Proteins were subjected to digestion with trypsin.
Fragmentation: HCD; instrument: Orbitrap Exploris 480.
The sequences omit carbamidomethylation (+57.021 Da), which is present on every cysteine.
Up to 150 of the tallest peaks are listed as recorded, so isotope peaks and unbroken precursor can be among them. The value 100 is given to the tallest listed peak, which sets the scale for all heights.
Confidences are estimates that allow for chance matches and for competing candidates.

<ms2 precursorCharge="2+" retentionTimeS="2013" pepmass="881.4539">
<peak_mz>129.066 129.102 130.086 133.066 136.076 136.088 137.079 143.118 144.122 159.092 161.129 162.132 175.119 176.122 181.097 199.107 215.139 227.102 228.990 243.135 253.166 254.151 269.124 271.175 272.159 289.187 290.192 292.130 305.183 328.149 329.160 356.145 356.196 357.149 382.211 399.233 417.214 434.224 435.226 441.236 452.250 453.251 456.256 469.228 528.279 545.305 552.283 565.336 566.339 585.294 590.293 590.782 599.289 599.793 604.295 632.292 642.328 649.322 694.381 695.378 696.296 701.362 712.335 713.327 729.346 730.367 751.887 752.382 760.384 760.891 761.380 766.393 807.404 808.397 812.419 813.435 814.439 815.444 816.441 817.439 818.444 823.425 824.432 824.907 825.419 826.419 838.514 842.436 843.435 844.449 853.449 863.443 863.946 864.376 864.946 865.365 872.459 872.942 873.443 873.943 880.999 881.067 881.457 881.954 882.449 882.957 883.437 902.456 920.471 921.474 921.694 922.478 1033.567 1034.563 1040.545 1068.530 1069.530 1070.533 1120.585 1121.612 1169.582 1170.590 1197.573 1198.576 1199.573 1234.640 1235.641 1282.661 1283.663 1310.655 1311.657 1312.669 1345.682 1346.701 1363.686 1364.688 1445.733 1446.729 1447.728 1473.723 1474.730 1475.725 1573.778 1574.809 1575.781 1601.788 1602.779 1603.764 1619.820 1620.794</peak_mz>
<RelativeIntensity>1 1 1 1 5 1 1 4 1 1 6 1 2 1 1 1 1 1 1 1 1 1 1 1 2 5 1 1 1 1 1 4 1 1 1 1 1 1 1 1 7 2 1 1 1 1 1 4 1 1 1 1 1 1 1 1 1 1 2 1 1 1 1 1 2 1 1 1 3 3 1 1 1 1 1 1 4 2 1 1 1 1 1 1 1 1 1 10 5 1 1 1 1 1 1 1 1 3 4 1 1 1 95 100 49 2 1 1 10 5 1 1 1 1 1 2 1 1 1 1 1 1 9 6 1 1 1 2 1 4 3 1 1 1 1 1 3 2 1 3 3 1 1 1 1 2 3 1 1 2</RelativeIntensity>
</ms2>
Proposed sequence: no peptide assigned